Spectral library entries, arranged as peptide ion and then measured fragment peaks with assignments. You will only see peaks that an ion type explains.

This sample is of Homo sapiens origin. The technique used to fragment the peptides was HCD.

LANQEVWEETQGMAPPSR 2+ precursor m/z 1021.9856
    [175.118, 4] (y1+)
    [439.226, 7] (y4-NH3+)
    [456.257, 100] (y4+)
    [527.295, 29] (y5+)
    [715.358, 20] (y7+)
    [843.413, 4] (y8+)
    [944.453, 8] (y9+)
    [1073.496, 16] (y10+)
    [1202.542, 21] (y11+)
    [1388.625, 32] (y12+)
    [1487.688, 7] (y13+)
Match probability: 99%

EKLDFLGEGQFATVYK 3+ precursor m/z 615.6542
    [120.081, 92] (immonium F)
    [129.103, 34] (y1-H2O+)
    [130.087, 13] (y1-NH3+)
    [136.076, 29] (immonium Y)
    [147.113, 23] (y1+)
    [159.077, 14] (int. GE-CO)
    [169.061, 8] (int. GE-H2O)
    [173.129, 21] (int. TV-CO)
    [183.114, 19] (int. TV-H2O)
    [186.088, 24] (int. GQ)
    [187.072, 36] (int. GE)
    [201.124, 39] (int. TV)
    [229.119, 20] (int. LD)
    [235.108, 8] (int. DF-CO)
    [240.135, 20] (b2-H2O+)
    [244.093, 12] (int. GEG)
    [258.146, 8] (b2+)
    [263.103, 10] (int. DF)
    [292.165, 5] (y2-H2O+)
    [302.150, 11] (int. FAT-H2O)
    [310.177, 42] (y2+)
    [320.162, 5] (int. FAT)
    [353.221, 4] (b3-H2O+)
    [371.231, 4] (b3+)
    [372.152, 9] (int. GEGQ)
    [376.188, 22] (int. LDF)
    [409.246, 15] (y3+)
    [419.731, 5] (y7-H2O++)
    [458.226, 8] (b8-NH3++)
    [468.244, 11] (b4-H2O+)
    [486.259, 4] (b4+)
    [510.294, 35] (y4+)
    [541.270, 12] (y10-H2O++)
    [581.332, 57] (y5+)
    [633.329, 16] (b5+)
    [710.383, 9] (y6-H2O+)
    [728.401, 100] (y6+)
    [746.410, 15] (b6+)
    [785.412, 4] (b7-H2O+)
    [803.439, 15] (b7+)
    [838.461, 9] (y7-H2O+)
    [839.437, 17] (y7-NH3+)
    [856.457, 8] (y7+)
    [896.458, 17] (y8-NH3+)
    [913.480, 39] (y8+)
    [932.472, 10] (b8+)
    [971.493, 4] (b9-H2O+)
    [1042.530, 9] (y9+)
    [1081.524, 8] (y10-H2O+)
    [1099.537, 31] (y10+)
Match probability: 99%

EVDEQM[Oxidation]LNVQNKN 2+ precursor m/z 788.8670
    [187.108, 19] (int. VD-CO)
    [201.123, 96] (a2+)
    [211.108, 32] (b2-H2O+)
    [215.103, 9] (int. VD)
    [217.082, 16] (int. DE-CO)
    [229.118, 32] (b2+)
    [240.099, 16] (int. EQ-H2O)
    [245.077, 65] (int. DE)
    [258.109, 17] (int. EQ)
    [261.155, 57] (y2+)
    [326.135, 42] (b3-H2O+)
    [355.126, 16] (int. DEQ-H2O)
    [358.169, 34] (y3-NH3+)
    [371.204, 18] (int. QNK)
    [373.134, 32] (int. DEQ)
    [375.200, 100] (y3+)
    [455.179, 18] (b4-H2O+)
    [485.247, 31] (y4-H2O+)
    [486.232, 61] (y4-NH3+)
    [503.257, 83] (y4+)
    [520.174, 15] (int. DEQM[Oxidation])
    [583.240, 18] (b5-H2O+)
    [601.247, 14] (b5+)
    [602.327, 55] (y5+)
    [666.289, 22] (y11-NH3++)
    [699.347, 27] (y6-NH3+)
    [716.369, 77] (y6+)
    [730.269, 62] (b6-H2O+)
    [731.263, 34] (b6-NH3+)
    [748.274, 11] (b6+)
    [779.865, 22] (p-H2O++)
    [780.349, 40] (p-NH3++)
    [812.429, 16] (y7-NH3+)
    [829.458, 42] (y7+)
    [843.368, 20] (b7-H2O+)
    [861.379, 21] (b7+)
    [957.399, 8] (b8-H2O+)
    [959.466, 17] (y8-NH3+)
    [976.490, 42] (y8+)
    [1056.464, 31] (b9-H2O+)
    [1074.480, 26] (b9+)
    [1087.525, 18] (y9-NH3+)
    [1104.543, 16] (y9+)
    [1348.613, 31] (y11+)
Match probability: 99%